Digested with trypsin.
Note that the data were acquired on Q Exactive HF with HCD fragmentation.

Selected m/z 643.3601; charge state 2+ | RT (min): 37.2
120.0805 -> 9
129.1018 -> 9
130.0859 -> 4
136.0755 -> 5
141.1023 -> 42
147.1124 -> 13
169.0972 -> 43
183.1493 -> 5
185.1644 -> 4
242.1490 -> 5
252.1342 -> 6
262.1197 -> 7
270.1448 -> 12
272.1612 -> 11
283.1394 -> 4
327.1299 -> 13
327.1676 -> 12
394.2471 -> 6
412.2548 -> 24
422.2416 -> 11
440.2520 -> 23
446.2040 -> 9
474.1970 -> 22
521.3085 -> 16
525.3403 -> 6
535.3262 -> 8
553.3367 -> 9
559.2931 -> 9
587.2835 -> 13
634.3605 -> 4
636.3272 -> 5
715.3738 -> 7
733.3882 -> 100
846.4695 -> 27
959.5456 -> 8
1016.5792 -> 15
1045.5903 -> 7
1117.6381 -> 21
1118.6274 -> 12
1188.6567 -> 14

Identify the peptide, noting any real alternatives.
{"PATGLIPDNFIK": 0.99}

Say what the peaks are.
Imm-F = 120.0805 | y1-H2O = 129.1018 | y1-NH3 = 130.0859 | a2 = 141.1023 | y1 = 147.1124 | b2 = 169.0972 | a3 = 242.1490 | b3-H2O = 252.1342 | internal-NF = 262.1197 | b3 = 270.1448 | internal-TGL = 272.1612 | internal-PDN = 327.1299 | b4 = 327.1676 | a5 = 412.2548 | b5-H2O = 422.2416 | b5 = 440.2520 | internal-PDNF = 474.1970 | y4 = 521.3085 | a6 = 525.3403 | b6-H2O = 535.3262 | b6 = 553.3367 | internal-PDNFI = 587.2835 | parent-H2O(2+) = 634.3605 | y5 = 636.3272 | y6-H2O = 715.3738 | y6 = 733.3882 | y7 = 846.4695 | y8 = 959.5456 | y9 = 1016.5792 | y10 = 1117.6381 | y11 = 1188.6567

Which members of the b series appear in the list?
b2, b3, b4, b5 and b6.

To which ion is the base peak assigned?
Ion: y6. m/z: 733.3882. Corresponds to the last 6 residues (PDNFIK), charge 1+.

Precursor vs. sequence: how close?
The calculated value is m/z 643.3612, and the resulting error is -1.7 ppm.

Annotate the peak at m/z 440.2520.
Identity of m/z 440.2520: b5 - the first 5 residues (PATGL), charge 1+.